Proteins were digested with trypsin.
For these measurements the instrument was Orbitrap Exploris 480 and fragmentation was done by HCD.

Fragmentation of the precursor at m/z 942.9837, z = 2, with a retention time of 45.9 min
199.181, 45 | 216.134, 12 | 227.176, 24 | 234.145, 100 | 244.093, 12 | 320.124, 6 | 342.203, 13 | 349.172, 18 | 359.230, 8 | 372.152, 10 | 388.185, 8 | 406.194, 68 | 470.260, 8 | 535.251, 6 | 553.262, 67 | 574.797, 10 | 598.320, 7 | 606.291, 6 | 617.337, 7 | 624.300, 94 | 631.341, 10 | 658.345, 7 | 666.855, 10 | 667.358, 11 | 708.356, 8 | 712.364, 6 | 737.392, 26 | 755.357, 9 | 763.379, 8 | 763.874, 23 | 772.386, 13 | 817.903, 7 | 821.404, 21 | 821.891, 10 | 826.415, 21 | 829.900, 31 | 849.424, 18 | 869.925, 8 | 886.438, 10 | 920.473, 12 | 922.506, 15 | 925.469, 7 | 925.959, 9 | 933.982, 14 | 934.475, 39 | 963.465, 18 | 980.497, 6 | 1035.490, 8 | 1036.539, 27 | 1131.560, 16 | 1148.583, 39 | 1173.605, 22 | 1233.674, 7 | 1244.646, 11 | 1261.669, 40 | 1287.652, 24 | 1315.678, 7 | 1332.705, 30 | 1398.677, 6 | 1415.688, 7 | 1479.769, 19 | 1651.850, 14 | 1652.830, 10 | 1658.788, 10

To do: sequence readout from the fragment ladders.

The neutral mass calculated from the precursor m/z 942.9837 and charge 2+ is 1883.953 Da.

Reading from the C-terminal end, the y series starts at water plus a proton (19.018):
y2 234.145: +215.127 = possibly K + S
y3 349.172: +115.027 = D
y4 406.194: +57.022 = G
y5 553.262: +147.068 = F
y6 624.300: +71.038 = A
y? 922.506: +298.206 = an open gap
y? 1036.539: +114.033 = N
y? 1173.605: +137.066 = H
y? 1287.652: +114.047 = N
y? 1658.788: +371.136 = an open gap
The whole peptide (MH+) lies 226.17 above the last y ion, matching a gap consistent with L/I + L/I

b series, read from the N-terminus, beginning at a proton (1.007):
b2 227.176: +226.169 = a gap consistent with L/I + L/I
b3 342.203: +115.027 = D
b4 470.260: +128.057 = Q
b5 598.320: +128.060 = Q
b6 712.364: +114.044 = N
b7 849.424: +137.060 = H
b8 963.465: +114.041 = N
b9 1148.583: +185.118 = K(+57.02)
b10 1261.669: +113.086 = L/I
b11 1332.705: +71.036 = A
b12 1479.769: +147.064 = F

These steps get as far as <gap 226.169>DQQNHNK(+57.02)LAFGD<gap 215.127>, leaving the gaps open. L stands for leucine or isoleucine, which have the same mass.

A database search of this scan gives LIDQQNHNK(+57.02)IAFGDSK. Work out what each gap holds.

LI weighs 226.168, for the gap of 226.169.
SK weighs 215.127, for the gap of 215.127.
Its calculated mass is 1883.949 Da, and the precursor gives 1883.953.

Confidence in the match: probable
Marked peaks: 199.181 [a2], 216.134 [y2-H2O], 227.176 [b2], 234.145 [y2], 244.093 [int DQ], 320.124 [int FGD], 342.203 [b3], 349.172 [y3], 372.152 [int DQQ], 388.185 [y4-H2O], 406.194 [y4], 470.260 [b4], 535.251 [y5-H2O], 553.262 [y5], 574.797 [b9²⁺], 598.320 [b5], 606.291 [y6-H2O], 624.300 [y6], 631.341 [b10²⁺], 658.345 [b11-NH3²⁺], 666.855 [b11²⁺], 667.358 [b11²⁺ 13C], 708.356 [y12²⁺], 712.364 [b6], 763.379 [y13-H2O²⁺], 763.874 [y13-NH3²⁺], 772.386 [y13²⁺], 817.903 [b14-NH3²⁺], 826.415 [b14²⁺], 829.900 [y14²⁺], 849.424 [b7], 869.925 [b15²⁺], 886.438 [y15²⁺], 922.506 [y8], 933.982 [prec-H2O²⁺], 934.475 [prec-NH3²⁺], 963.465 [b8], 1036.539 [y9], 1131.560 [b9-NH3], 1148.583 [b9], 1173.605 [y10], 1233.674 [a10], 1244.646 [b10-NH3], 1261.669 [b10], 1287.652 [y11], 1315.678 [b11-NH3], 1332.705 [b11], 1398.677 [y12-NH3], 1479.769 [b12], 1658.788 [y14]